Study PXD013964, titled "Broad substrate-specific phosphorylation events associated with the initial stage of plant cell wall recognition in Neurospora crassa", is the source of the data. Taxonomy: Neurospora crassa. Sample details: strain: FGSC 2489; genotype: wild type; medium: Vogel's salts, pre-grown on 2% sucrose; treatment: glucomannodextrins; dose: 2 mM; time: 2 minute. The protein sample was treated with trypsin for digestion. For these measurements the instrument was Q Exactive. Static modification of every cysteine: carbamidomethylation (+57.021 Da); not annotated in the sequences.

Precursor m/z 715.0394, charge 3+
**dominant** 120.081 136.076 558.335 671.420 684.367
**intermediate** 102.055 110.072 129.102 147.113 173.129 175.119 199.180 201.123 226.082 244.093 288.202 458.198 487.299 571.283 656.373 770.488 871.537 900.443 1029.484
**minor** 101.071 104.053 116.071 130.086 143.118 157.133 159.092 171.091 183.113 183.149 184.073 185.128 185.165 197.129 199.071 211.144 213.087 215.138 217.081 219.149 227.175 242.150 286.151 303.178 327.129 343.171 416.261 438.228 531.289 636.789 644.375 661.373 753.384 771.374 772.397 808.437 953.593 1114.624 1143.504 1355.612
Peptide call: RADDLISEENETVLAALQR
Estimated probability: 99%
Also possible: none in contention
Mods: none
Molecular formula: C89H151N27O34
Calculated mass: 2142.0917 Da
Intensity explained: 62%
Bond coverage: 14 of 18
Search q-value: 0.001
From protein: Cytochrome b-c1 complex subunit 7 (qcr7, Q871K1)
Location: 39-57
Organism: Neurospora crassa
Observed mass: 2142.096 Da
Cleavage: one end was not made by the enzyme
Stretches of unproven order: R1-D3, S7-E8, N10-E11
Ions assigned:
- 175.119: y1 +R
- 303.178: y2 +Q
- 416.261: y3 +L
- 487.299: y4 +A
- 558.335: y5 +A
- 671.420: y6 +L
- 770.488: y7 +V
- 871.537: y8 +T
- 1114.624: y10 +NE
- 343.171: b3 +RAD
- 458.198: b4 +D
- 571.283: b5 +L
- 684.367: b6 +I
- 900.443: b8 +SE
- 1029.484: b9 +E
- 636.789: b11^2+ +NE
- 753.384: b7-H2O
- 1355.612: b12-H2O
- 656.373: a6
- 157.133: int. LA-CO
- 173.129: int. IS-CO
- 183.113: int. IS-H2O
- 185.128: int. LA
- 199.071: int. SE-H2O
- 199.180: int. LI-CO
- 201.123: int. IS
- 217.081: int. SE
- 226.082: int. EN-H2O
- 227.175: int. LI
- 242.150: int. LQ
- 244.093: int. EN
- 101.071: imm Q
- 102.055: imm E